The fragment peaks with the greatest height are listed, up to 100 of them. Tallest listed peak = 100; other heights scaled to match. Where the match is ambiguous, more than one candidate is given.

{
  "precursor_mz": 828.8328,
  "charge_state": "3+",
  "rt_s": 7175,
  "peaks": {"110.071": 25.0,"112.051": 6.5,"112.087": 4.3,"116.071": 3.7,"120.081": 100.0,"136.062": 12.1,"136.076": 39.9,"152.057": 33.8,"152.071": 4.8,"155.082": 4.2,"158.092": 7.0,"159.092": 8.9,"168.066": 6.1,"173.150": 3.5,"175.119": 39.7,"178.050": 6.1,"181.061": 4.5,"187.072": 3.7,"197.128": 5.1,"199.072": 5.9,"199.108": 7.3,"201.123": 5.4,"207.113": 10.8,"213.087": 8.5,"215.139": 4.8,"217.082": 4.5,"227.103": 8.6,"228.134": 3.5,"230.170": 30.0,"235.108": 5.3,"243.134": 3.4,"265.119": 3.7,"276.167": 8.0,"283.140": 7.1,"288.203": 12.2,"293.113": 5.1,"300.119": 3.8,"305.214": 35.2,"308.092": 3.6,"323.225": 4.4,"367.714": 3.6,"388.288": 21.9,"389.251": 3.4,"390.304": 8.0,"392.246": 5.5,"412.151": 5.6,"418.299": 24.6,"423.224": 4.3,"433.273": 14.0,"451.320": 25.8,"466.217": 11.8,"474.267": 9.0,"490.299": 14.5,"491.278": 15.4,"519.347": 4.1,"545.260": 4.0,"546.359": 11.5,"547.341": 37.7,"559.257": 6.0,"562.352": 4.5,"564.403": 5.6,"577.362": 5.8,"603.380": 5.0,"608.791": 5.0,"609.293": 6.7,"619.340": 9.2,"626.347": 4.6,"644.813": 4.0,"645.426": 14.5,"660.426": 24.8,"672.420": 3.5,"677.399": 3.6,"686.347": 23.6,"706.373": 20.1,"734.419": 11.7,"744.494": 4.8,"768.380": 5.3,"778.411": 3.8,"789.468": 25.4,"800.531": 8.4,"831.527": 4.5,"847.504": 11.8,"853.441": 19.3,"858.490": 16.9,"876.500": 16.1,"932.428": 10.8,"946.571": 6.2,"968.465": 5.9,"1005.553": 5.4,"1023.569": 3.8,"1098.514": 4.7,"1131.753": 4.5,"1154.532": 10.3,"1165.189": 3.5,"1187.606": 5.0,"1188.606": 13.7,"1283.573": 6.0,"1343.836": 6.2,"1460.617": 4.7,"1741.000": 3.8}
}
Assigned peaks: 175.119 = y1 +R, 1131.753 = y7, 1343.836 = y9 +PD, 672.420 = y9++, 1741.000 = y12 +SYF, 433.273 = b1 +(tmtpro)-Q, 546.359 = b2 +L, 645.426 = b3 +V, 744.494 = b4 +V, 831.527 = b5 +S, 158.092 = y1-NH3, 112.087 = imm. R-NH3, 120.081 = imm. F, 136.076 = imm. Y, 305.214 = whole tag
Proposed peptide: (tmtpro)-QLVVSYFPDK(tmtpro)VALLQR
Posterior probability: 98%
Mods: a TMTpro tag on the N-terminus and a TMTpro tag on K10
Molecular formula: C104[13C]14H192N24[15N]4O29
Calculated mass: 2483.4761 Da
Precursor error: +0.2 ppm
Protein's organism: Homo sapiens
Order taken from the database: Y6-F7, P8-D9, K10-Q15

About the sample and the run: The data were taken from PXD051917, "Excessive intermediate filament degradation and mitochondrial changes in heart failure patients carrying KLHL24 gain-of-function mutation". Derived from Homo sapiens. The digestion used trypsin. The instrument in this experiment was Orbitrap Exploris 480; ions were fragmented by HCD.